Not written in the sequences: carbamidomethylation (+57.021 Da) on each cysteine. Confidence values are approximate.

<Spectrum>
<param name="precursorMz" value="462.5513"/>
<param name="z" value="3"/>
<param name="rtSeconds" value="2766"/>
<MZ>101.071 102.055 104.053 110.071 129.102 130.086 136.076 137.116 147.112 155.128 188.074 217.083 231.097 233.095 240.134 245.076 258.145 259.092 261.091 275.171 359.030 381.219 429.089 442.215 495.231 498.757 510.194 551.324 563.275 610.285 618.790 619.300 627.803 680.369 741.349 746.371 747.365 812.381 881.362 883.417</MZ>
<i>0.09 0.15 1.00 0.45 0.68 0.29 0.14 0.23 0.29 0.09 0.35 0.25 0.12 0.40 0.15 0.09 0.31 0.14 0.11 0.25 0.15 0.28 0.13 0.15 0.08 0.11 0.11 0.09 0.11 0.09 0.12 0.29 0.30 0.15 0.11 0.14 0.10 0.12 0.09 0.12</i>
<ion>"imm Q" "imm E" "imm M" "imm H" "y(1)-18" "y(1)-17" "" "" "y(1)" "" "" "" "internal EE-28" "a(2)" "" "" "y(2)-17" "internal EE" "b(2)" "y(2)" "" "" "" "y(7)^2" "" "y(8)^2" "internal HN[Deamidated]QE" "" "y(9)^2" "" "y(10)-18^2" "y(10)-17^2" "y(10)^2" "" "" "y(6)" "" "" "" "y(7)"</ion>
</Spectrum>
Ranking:
- MEELHN[Deamidated]QEVQK (confidence 55%)
- MEELHNQ[Deamidated]EVQK (confidence 40%)
These differ only in where the modification sits.
Species: Homo sapiens

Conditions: The sample was obtained from Homo sapiens. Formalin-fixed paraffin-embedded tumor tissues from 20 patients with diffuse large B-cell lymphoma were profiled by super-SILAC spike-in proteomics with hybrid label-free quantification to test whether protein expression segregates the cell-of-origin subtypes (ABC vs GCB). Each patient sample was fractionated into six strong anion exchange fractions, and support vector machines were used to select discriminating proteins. Sample details: material: formalin-fixed paraffin-embedded tumor tissue; clinical group: diffuse large B-cell lymphoma; mixed: patient tumor and super-SILAC cell line standard; extract: tryptic peptides, strong anion exchange fractionation. enzyme=trypsin. For these spectra the fragmentation method was HCD.